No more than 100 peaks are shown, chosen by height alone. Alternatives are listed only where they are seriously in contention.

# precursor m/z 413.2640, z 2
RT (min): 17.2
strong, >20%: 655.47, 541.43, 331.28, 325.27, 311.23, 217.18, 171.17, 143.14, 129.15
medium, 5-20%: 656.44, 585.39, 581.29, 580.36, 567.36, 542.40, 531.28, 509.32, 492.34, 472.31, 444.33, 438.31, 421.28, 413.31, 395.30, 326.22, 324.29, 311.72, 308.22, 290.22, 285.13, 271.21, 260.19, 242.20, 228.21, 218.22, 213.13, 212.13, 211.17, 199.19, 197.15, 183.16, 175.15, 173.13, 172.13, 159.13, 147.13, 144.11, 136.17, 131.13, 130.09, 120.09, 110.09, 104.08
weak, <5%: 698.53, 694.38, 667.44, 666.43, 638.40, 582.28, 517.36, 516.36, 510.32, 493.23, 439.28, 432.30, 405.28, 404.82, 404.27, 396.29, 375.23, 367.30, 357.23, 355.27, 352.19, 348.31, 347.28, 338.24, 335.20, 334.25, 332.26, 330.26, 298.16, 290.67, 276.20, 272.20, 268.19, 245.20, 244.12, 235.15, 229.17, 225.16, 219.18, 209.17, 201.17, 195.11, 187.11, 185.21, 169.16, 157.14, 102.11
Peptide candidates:
* GLNPILAK [0.99]
PTMs: none; Molecular formula: C38H68N10O10; Monoisotopic mass: 824.5120 Da; Precursor mass error: +1.8 ppm; Intensity explained: 39%; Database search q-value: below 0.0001; Protein match: Regulatory protein ArsR (Nmar_1628, A9A646); Location: 524-531; Measured neutral mass: 824.513 Da; Residues the ladder does not order: G1-L2
Peak annotations: y1-H2O at 129.15 | a2 at 143.14 | y1 at 147.13 | b2 at 171.17 | y2-NH3 at 201.17 | y2 at 218.22 | b3-NH3 at 268.19 | y5++ at 271.21 | b3 at 285.13 | y3 at 331.28 | y4 at 444.33 | y5 at 541.43 | y5 M+1 at 542.40 | y6-NH3 at 638.40 | y6 at 655.47 | y6 M+1 at 656.44

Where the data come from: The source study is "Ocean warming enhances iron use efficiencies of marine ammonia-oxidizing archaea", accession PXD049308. Sample species: Nitrosopumilus maritimus SCM1. Conditions of this sample: strain: SCM1; material: whole cells; medium: trace metal clean medium with 1 mM ammonia. Cleaved with trypsin. Measurements were performed with Orbitrap Fusion as the instrument. Fragment m/z values are accurate only to about 0.5.